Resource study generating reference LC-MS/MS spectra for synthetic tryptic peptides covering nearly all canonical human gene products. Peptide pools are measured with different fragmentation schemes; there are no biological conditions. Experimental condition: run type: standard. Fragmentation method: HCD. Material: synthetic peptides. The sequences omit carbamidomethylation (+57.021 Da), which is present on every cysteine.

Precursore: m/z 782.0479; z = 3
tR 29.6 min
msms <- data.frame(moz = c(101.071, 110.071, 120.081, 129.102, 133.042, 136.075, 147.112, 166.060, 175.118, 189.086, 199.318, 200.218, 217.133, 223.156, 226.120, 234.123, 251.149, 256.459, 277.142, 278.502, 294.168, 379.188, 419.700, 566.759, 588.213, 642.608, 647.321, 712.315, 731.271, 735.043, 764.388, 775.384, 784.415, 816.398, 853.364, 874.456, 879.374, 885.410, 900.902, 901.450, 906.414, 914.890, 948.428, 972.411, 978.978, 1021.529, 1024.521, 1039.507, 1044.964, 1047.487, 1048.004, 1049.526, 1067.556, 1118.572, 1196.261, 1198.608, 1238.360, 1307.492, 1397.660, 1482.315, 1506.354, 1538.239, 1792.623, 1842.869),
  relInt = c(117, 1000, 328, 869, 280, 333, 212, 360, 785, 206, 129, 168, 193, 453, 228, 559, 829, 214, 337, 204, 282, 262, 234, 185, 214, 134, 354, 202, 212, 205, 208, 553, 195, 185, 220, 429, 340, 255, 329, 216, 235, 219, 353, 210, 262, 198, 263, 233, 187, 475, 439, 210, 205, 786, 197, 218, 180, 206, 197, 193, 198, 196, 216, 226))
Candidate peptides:
  LHHRPPCPACPFVQAQWSR [99%]
Elemental formula: C104H154N34O25S2; Theoretical neutral mass: 2343.1266 Da; Matched intensity: 40%; Bonds covered: 9 of 18; Observed mass: 2343.122 Da; Order taken from the database: L1-H2, P5-C10, A15-S18
Peaks accounted for: 175.118 (y1); 647.321 (y5); 775.384 (y6); 874.456 (y7); 1021.529 (y8); 1118.572 (y9); 900.902 (y15^2); 978.978 (y16^2); 1047.487 (y17^2); 251.149 (b2); 379.188 (y6-H2O^2); 1049.526 (b9-NH3); 223.156 (a2); 101.071 (immonium Q); 110.071 (immonium H); 120.081 (immonium F); 133.042 (immonium C(cam))